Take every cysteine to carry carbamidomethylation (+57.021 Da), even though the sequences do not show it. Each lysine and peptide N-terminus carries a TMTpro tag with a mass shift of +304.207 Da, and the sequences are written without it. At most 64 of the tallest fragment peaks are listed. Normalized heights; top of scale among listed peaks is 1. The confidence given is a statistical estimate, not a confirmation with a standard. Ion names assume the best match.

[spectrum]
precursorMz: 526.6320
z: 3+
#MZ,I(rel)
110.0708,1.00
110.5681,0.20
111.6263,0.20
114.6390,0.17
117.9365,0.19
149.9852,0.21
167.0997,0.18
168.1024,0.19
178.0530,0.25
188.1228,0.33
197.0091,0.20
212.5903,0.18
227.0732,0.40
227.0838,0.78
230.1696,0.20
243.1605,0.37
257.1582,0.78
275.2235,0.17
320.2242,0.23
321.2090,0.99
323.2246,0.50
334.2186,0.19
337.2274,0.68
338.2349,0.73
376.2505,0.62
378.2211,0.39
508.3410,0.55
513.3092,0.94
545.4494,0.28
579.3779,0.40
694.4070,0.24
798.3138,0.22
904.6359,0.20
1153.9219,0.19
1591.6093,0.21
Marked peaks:
* 508.3410 = y2
* 579.3779 = y3
* 694.4070 = y4
* 376.2505 = b1
* 513.3092 = b2
* 257.1582 = b2^2+
* 378.2211 = b4^2+
* 110.0708 = imm(H)
Best match: AHLEEDAGK 99%
Modified residues: only the fixed ones
Share of listed intensity explained: 36%
Backbone bonds with an ion: 6 of 8
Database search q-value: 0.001
Neutral mass: 1576.874 Da
Residues whose order the peaks leave open: L3-E4, G8-K9

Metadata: The proteins underwent trypsin digestion. Source instrument: Orbitrap Exploris 480. Processing: isotope clusters collapsed and converted to charge 1; other peaks left as measured.